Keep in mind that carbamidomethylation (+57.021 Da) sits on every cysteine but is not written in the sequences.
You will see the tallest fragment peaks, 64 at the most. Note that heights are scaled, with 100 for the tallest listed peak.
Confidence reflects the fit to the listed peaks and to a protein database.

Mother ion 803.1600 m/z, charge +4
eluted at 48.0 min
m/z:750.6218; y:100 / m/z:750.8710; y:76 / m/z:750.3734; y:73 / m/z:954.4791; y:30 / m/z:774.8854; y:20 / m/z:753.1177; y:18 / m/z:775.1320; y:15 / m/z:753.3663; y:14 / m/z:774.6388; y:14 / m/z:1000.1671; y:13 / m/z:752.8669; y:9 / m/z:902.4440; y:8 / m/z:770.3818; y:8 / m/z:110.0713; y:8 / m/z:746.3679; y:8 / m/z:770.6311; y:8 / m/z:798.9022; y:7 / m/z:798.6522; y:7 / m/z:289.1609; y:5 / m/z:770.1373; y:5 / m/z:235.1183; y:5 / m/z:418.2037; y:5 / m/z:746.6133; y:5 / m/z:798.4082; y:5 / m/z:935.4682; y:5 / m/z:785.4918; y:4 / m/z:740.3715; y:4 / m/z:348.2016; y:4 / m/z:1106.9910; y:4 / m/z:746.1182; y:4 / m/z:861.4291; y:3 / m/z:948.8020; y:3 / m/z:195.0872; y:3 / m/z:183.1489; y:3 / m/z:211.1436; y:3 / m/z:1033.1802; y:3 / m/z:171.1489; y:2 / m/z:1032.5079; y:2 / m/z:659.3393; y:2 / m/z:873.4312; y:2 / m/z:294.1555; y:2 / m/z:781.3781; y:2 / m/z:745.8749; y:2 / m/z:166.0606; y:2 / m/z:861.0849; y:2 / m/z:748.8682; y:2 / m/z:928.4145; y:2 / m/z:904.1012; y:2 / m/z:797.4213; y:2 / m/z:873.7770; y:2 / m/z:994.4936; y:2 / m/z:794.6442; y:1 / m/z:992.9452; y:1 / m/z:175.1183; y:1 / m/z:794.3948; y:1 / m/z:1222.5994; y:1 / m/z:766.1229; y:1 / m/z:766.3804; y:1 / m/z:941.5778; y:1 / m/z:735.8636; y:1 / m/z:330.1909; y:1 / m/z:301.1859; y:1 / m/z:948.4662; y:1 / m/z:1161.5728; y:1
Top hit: IPHGVSGVQDRMSVIWERGVVGGKMDENR isolated at M+1, fairly high
Modifications: none | Monoisotopic mass: 3207.6030 Da | Intensity explained: 75% | Bonds covered: 12 of 28 | Organism: Homo sapiens | Residues whose order the peaks leave open: S6-D10, R11-V14, I15-E17, G19-D26
Peak labels:
m/z:750.6218; y:100; ion:y27^4 isotope / m/z:750.8710; y:76; ion:y27^4 2nd isotope / m/z:750.3734; y:73; ion:y27^4 / m/z:954.4791; y:30; ion:y26^3 / m/z:774.8854; y:20; ion:y28^4 isotope / m/z:753.1177; y:18; ion:unknown / m/z:775.1320; y:15; ion:y28^4 2nd isotope / m/z:753.3663; y:14; ion:unknown / m/z:774.6388; y:14; ion:y28^4 / m/z:1000.1671; y:13; ion:y27^3 / m/z:752.8669; y:9; ion:unknown / m/z:902.4440; y:8; ion:y24^3 / m/z:770.3818; y:8; ion:unknown / m/z:110.0713; y:8; ion:immonium H / m/z:746.3679; y:8; ion:unknown / m/z:770.6311; y:8; ion:unknown / m/z:798.9022; y:7; ion:precursor-NH3^4 isotope / m/z:798.6522; y:7; ion:precursor-NH3^4 / m/z:289.1609; y:5; ion:y2 / m/z:770.1373; y:5; ion:unknown / m/z:235.1183; y:5; ion:unknown / m/z:418.2037; y:5; ion:y3 / m/z:746.6133; y:5; ion:unknown / m/z:798.4082; y:5; ion:precursor-H2O^4 / m/z:935.4682; y:5; ion:y25^3 / m/z:785.4918; y:4; ion:unknown / m/z:740.3715; y:4; ion:y19^3 / m/z:348.2016; y:4; ion:b3 / m/z:1106.9910; y:4; ion:unknown / m/z:746.1182; y:4; ion:unknown / m/z:861.4291; y:3; ion:unknown / m/z:948.8020; y:3; ion:unknown / m/z:195.0872; y:3; ion:unknown / m/z:183.1489; y:3; ion:a2 / m/z:211.1436; y:3; ion:b2 / m/z:1033.1802; y:3; ion:unknown / m/z:171.1489; y:2; ion:unknown / m/z:1032.5079; y:2; ion:y28^3 / m/z:659.3393; y:2; ion:y12^2 / m/z:873.4312; y:2; ion:y15^2 / m/z:294.1555; y:2; ion:int(HGV) / m/z:781.3781; y:2; ion:unknown / m/z:745.8749; y:2; ion:unknown / m/z:166.0606; y:2; ion:unknown / m/z:861.0849; y:2; ion:unknown / m/z:748.8682; y:2; ion:unknown / m/z:928.4145; y:2; ion:unknown / m/z:904.1012; y:2; ion:unknown / m/z:797.4213; y:2; ion:unknown / m/z:873.7770; y:2; ion:unknown / m/z:994.4936; y:2; ion:unknown / m/z:794.6442; y:1; ion:unknown / m/z:992.9452; y:1; ion:unknown / m/z:175.1183; y:1; ion:y1 / m/z:794.3948; y:1; ion:unknown / m/z:1222.5994; y:1; ion:y21-H2O^2 / m/z:766.1229; y:1; ion:unknown / m/z:766.3804; y:1; ion:unknown / m/z:941.5778; y:1; ion:unknown / m/z:735.8636; y:1; ion:unknown / m/z:330.1909; y:1; ion:b3-H2O / m/z:301.1859; y:1; ion:unknown / m/z:948.4662; y:1; ion:unknown / m/z:1161.5728; y:1; ion:y11

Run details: The sample material stems from Homo sapiens. The proteins were cleaved with trypsin. Ion dissociation was performed by HCD.